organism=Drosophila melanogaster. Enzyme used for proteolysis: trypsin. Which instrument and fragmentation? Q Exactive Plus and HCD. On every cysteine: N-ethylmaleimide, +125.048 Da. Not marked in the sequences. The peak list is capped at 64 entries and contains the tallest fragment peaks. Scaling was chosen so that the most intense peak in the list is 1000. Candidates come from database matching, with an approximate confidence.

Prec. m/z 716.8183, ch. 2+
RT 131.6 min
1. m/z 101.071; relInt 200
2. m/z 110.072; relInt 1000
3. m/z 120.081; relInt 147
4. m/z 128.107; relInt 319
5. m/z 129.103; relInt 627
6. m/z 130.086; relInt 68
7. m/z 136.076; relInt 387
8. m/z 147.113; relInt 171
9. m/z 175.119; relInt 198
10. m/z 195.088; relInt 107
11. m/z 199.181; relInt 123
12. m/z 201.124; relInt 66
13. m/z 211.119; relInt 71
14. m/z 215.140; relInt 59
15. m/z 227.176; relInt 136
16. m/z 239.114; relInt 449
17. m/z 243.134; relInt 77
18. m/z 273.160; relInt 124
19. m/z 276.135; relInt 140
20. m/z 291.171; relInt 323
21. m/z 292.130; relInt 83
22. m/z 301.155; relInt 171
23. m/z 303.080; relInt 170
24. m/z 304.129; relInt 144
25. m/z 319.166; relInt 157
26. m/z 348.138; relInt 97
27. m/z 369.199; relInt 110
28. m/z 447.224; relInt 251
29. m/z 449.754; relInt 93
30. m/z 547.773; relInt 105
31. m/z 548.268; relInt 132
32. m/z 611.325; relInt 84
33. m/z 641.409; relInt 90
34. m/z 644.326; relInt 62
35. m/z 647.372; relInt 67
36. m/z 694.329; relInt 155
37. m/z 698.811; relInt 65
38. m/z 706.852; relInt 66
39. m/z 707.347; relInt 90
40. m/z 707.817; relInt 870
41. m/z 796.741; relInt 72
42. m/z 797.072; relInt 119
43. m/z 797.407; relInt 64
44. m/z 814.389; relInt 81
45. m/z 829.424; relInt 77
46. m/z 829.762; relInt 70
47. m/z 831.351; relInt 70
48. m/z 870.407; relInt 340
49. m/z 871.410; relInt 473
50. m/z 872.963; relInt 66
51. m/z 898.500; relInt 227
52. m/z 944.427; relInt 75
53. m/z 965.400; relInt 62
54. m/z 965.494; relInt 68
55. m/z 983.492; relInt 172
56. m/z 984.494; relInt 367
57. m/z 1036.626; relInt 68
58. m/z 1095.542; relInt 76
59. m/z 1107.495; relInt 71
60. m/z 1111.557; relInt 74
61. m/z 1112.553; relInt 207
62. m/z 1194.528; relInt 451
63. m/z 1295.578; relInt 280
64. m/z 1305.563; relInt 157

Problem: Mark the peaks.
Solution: 175.12 (y1), 831.35 (y5), 944.43 (y6), 1107.50 (y7), 1194.53 (y8), 1295.58 (y9), 239.11 (b2), 211.12 (a2), 707.82 (p-H2O 2+), 110.07 (Imm-H), 136.08 (Imm-Y)

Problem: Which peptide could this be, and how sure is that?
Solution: HTSYLCSICR
Confidence: 99%

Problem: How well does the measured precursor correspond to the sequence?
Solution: The theoretical m/z is 716.8210, which gives an error of -3.8 ppm.